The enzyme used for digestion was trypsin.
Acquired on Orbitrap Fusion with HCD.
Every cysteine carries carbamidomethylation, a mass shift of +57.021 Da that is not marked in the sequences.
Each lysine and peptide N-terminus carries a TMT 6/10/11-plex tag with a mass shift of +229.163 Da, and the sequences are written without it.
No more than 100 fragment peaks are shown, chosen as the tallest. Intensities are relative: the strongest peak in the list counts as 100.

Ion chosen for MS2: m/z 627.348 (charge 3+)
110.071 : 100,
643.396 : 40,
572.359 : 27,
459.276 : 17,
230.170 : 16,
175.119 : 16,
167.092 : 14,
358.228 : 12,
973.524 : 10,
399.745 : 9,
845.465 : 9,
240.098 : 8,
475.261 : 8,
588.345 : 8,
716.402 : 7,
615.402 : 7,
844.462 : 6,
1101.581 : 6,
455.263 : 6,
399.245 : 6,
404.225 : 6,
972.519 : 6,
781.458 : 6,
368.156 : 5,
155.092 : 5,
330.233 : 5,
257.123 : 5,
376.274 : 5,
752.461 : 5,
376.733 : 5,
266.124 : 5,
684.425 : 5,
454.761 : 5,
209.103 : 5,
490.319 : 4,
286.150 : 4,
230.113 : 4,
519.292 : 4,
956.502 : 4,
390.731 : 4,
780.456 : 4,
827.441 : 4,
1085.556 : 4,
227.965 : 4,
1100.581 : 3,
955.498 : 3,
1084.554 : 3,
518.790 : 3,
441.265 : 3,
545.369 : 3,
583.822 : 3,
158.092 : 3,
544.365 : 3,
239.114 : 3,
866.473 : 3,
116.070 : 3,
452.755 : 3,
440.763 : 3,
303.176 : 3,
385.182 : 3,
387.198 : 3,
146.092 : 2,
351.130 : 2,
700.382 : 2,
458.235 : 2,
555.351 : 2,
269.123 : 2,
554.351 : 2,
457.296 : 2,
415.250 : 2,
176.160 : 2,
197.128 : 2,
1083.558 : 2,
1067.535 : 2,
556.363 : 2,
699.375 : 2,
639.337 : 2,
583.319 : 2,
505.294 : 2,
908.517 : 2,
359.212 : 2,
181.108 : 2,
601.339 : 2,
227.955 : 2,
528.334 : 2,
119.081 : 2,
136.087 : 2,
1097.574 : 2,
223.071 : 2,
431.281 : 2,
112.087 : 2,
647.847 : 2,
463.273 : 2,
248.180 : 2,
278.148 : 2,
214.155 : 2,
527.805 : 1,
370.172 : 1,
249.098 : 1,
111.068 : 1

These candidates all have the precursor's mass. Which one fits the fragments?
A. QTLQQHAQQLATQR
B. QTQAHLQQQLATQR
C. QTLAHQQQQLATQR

It's C: QTLAHQQQQLATQR. Matched b and y ions by option: 11 for A, 13 for B and 18 for C.

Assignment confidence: 0.99
Explained peaks: [(175.119, "y1"), (303.176, "y2"), (404.225, "y3"), (475.261, "y4"), (588.345, "y5"), (716.402, "y6"), (844.462, "y7"), (972.519, "y8"), (1100.581, "y9"), (358.228, "b1"), (459.276, "b2"), (572.359, "b3"), (643.396, "b4"), (780.456, "b5"), (390.731, "b5++"), (908.517, "b6"), (454.761, "b6++"), (518.790, "b7++"), (158.092, "y1-NH3"), (286.150, "y2-NH3"), (387.198, "y3-NH3"), (458.235, "y4-NH3"), (699.375, "y6-NH3"), (827.441, "y7-NH3"), (955.498, "y8-NH3"), (1083.558, "y9-NH3"), (441.265, "b2-H2O"), (554.351, "b3-H2O"), (330.233, "a1"), (431.281, "a2"), (544.365, "a3"), (615.402, "a4"), (752.461, "a5"), (181.108, "internal AH-CO"), (209.103, "internal AH"), (230.113, "internal TQ"), (257.123, "internal QQ"), (266.124, "internal HQ"), (385.182, "internal QQQ"), (110.071, "immonium H"), (112.087, "immonium R-NH3"), (230.170, "whole tag"), (956.502, "y8-NH3 M+1")]